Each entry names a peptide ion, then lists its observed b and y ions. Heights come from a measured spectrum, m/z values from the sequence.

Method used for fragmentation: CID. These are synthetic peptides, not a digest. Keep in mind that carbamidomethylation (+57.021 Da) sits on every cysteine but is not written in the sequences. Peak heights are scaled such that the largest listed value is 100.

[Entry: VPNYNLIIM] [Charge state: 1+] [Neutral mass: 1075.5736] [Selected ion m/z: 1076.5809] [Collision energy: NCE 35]
# Mass	intensity %	Annotation
311.171	1	b3
376.226	1	y3
474.235	5	b4
489.311	17	y4
588.278	11	b5
603.353	3	y5
701.362	43	b6
766.417	1	y6
814.446	96	b7
880.460	1	y7
927.530	100	b8
977.512	7	y8

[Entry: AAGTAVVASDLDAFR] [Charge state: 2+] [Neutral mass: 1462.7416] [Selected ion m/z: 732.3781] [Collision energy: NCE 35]
# Mass	intensity %	Annotation
301.151	3	b4
322.187	6	y2
372.188	6	b5
393.224	13	y3
412.201	1	y7++
471.256	17	b6
497.254	1	y9++
508.251	19	y4
546.788	1	y10++
570.325	21	b7
582.306	1	y11++
621.336	14	y5
632.830	1	y12++
641.362	20	b8
661.341	3	y13++
696.859	1	y14++
736.362	3	y6
823.394	72	y7
843.421	6	b10
894.432	100	y8
956.505	8	b11
993.500	90	y9
1071.532	8	b12
1092.568	31	y10
1142.569	6	b13
1163.605	12	y11
1264.653	1	y12
1289.637	7	b14
1321.675	1	y13

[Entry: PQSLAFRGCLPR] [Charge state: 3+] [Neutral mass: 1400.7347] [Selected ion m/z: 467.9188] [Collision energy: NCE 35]
# Mass	intensity %	Annotation
175.119	2	y1
193.132	1	y3++
226.119	17	b2
272.172	2	y2
273.147	1	y4++
301.658	1	y5++
313.151	3	b3
385.256	2	y3
400.724	2	b7++
426.235	2	b4
453.242	7	y7++
488.761	10	y8++
497.272	1	b5
509.250	1	b9++
545.286	9	y4
545.303	9	y9++
565.792	4	b10++
588.819	100	y10++
602.308	3	y5
614.319	2	b11++
644.340	17	b6
652.848	63	y11++
758.409	1	y6
800.441	1	b7
905.477	1	y7
1017.493	1	b9
1176.631	1	y10

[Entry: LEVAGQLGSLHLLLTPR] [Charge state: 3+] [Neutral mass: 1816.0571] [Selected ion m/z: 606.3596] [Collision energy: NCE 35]
# Mass	intensity %	Annotation
175.119	1	y1
187.113	1	y3++
243.134	18	b2
272.172	1	y2
300.197	1	y5++
342.202	8	b3
373.219	4	y3
413.239	5	b4
425.269	4	y7++
470.261	1	b5
481.811	1	y8++
486.303	3	y4
525.327	4	y9++
553.838	8	y10++
598.320	6	b6
599.388	4	y5
610.380	1	y11++
666.388	2	b13++
674.409	3	y12++
702.920	37	y13++
711.404	3	b7
712.472	3	y6
722.930	1	b14++
738.438	50	y14++
768.425	2	b8
773.454	1	b15++
787.972	100	y15++
849.531	1	y7
852.494	6	y16++
855.457	1	b9
962.615	1	y8
968.541	1	b10
1049.647	1	y9
1105.600	1	b11
1106.668	1	y10
1218.684	1	b12

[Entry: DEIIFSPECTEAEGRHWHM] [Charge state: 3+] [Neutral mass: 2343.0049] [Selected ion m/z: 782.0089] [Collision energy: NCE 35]
# Mass	intensity %	Annotation
237.102	1	y3++
245.077	6	b2
287.117	1	y2
358.161	14	b3
412.193	1	y6++
471.245	9	b4
473.197	1	y3
512.232	1	y8++
610.255	1	y4
618.313	6	b5
627.278	1	y10++
705.345	3	b6
707.293	9	y11++
766.357	1	y5
802.398	1	b7
820.341	21	y13++
823.378	1	y6
863.857	49	y14++
931.441	1	b8
936.415	1	b16++
937.391	100	y15++
952.421	1	y7
993.933	57	y16++
1023.458	1	y8
1029.455	2	b17++
1050.475	14	y17++
1091.471	1	b9
1114.996	1	y18++
1192.519	1	b10
1253.548	1	y10
1321.562	1	b11
1413.579	1	y11

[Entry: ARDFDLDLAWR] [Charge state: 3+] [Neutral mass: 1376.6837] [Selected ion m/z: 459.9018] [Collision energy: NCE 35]
# Mass	intensity %	Annotation
172.090	1	b3++
175.119	2	y1
181.103	1	y2++
216.621	1	y3++
228.146	1	b2
273.163	21	y4++
303.138	2	b5++
330.677	12	y5++
343.172	1	b3
359.680	31	b6++
361.198	58	y2
387.219	5	y6++
417.193	33	b7++
432.235	81	y3
444.732	1	y7++
473.735	100	b8++
490.241	1	b4
509.254	59	b9++
518.267	1	y8++
545.319	27	y4
602.293	6	b10++
605.268	12	b5
653.831	1	y10++
660.346	21	y5
718.352	14	b6
773.430	1	y6
833.379	22	b7
888.457	1	y7
946.463	1	b8
1017.500	1	b9

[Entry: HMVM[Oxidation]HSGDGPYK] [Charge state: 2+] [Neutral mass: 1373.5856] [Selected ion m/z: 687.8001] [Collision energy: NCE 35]
# Mass	intensity %	Annotation
269.107	28	b2
310.176	3	y2
368.175	10	b3
398.665	1	b7++
407.229	7	y3
430.698	1	y8++
456.179	1	b8++
464.250	100	y4
484.689	1	b9++
504.216	3	y9++
515.211	11	b4
533.216	5	b10++
553.750	2	y10++
579.277	3	y5
614.747	15	b11++
619.271	44	y11++
636.299	14	y6
652.269	12	b5
723.331	14	y7
739.301	6	b6
796.323	1	b7
860.390	21	y8
911.350	83	b8
968.371	4	b9
1007.425	20	y9
1065.424	1	b10
1106.494	53	y10
1228.487	7	b11
1237.534	8	y11

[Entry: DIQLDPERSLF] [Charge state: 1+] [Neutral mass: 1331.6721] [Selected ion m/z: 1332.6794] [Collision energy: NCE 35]
# Mass	intensity %	Annotation
470.261	1	b4
522.303	6	y4
585.288	1	b5
651.346	1	y5
682.341	1	b6
748.399	100	y6
811.383	1	b7
863.426	1	y7
967.484	3	b8
976.510	1	y8
1054.516	2	b9
1104.568	1	y9
1167.600	3	b10
1217.652	35	y10

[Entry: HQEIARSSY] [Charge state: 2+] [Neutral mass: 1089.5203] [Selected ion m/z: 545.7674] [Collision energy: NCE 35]
# Mass	intensity %	Annotation
182.081	3	y1
266.125	29	b2
269.113	2	y2
292.145	1	y5++
348.687	2	y6++
356.145	1	y3
368.198	6	b6++
395.167	8	b3
411.714	4	b7++
413.209	1	y7++
455.230	20	b8++
477.238	10	y8++
508.251	8	b4
512.246	10	y4
579.289	3	b5
583.283	24	y5
696.367	32	y6
735.390	2	b6
822.422	1	b7
825.410	100	y7
909.454	1	b8
953.469	51	y8

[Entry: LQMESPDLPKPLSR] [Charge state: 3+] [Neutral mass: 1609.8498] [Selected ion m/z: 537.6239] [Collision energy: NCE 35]
# Mass	intensity %	Annotation
175.119	1	y1
188.121	1	y3++
236.648	1	y4++
242.150	11	b2
262.151	1	y2
300.695	1	y5++
349.221	1	y6++
373.190	2	b3
375.235	1	y3
405.763	2	y7++
463.277	1	y8++
472.288	1	y4
502.233	1	b4
511.803	3	y9++
555.319	7	y10++
570.292	1	b10++
589.265	1	b5
619.841	14	y11++
675.360	1	b12++
685.361	100	y12++
697.436	1	y6
749.390	1	y13++
801.345	1	b7
810.520	1	y7
914.429	1	b8
925.547	1	y8
1109.631	1	y10

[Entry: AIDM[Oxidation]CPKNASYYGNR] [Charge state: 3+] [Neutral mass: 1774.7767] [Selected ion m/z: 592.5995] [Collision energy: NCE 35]
# Mass	intensity %	Annotation
175.119	1	y1
185.128	3	b2
255.127	1	y4++
289.162	1	y2
300.155	2	b3
336.659	4	y5++
346.183	15	y3
380.175	2	y6++
447.191	2	b4
472.715	1	y8++
473.710	1	b8++
509.228	35	b9++
509.247	35	y4
552.744	11	b10++
607.221	4	b5
634.276	8	b11++
665.304	6	y11++
672.310	17	y5
704.274	1	b6
715.808	6	b12++
738.822	8	y12++
744.318	2	b13++
759.342	13	y6
796.335	100	y13++
801.340	1	b14++
830.379	2	y7
832.369	2	b7
852.877	1	y14++
944.422	2	y8
946.412	1	b8
1017.449	1	b9
1104.481	1	b10
1169.570	1	y10
1267.545	1	b11

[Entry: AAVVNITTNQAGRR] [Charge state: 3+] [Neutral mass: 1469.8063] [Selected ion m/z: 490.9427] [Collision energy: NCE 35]
# Mass	intensity %	Annotation
143.081	3	b2
166.114	1	y2++
175.119	1	y1
230.143	1	y4++
242.150	13	b3
294.172	1	y5++
331.220	1	y2
341.218	6	b4
351.194	1	y6++
388.242	1	y3
401.718	3	y7++
452.241	17	y8++
455.261	2	b5
459.279	1	y4
508.783	10	y9++
565.805	71	y10++
568.345	2	b6
615.339	69	y11++
664.873	100	y12++
669.393	1	b7
700.392	8	y13++
770.441	1	b8
802.428	1	y7
884.484	1	b9
1083.579	1	b11

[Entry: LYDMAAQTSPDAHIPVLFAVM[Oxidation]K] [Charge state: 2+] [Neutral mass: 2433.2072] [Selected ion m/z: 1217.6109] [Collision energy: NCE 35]
# Mass	intensity %	Annotation
392.182	2	b3
393.217	1	y3
464.254	7	y4
523.222	5	b4
594.259	5	b5
611.322	11	y5
621.357	4	y11++
665.296	7	b6
701.309	2	b13++
724.406	9	y6
727.397	6	y13++
757.851	3	b14++
793.355	6	b7
806.377	4	b15++
821.437	1	y15++
823.475	2	y7
885.466	6	y16++
894.403	9	b8
912.453	3	b17++
920.527	84	y8
956.503	13	y18++
981.435	11	b9
1022.024	33	y19++
1033.611	11	y9
1071.040	7	b20++
1078.487	4	b10
1079.537	9	y20++
1144.558	6	b21++
1161.069	9	y21++
1170.670	14	y10
1193.514	10	b11
1241.708	25	y11
1264.551	4	b12
1356.734	10	y12
1401.610	29	b13
1453.787	47	y13
1514.694	100	b14
1540.819	33	y14
1611.747	2	b15
1641.867	21	y15
1710.816	16	b16
1769.925	3	y16
1823.900	17	b17
1840.963	3	y17
1912.000	4	y18
1970.968	10	b18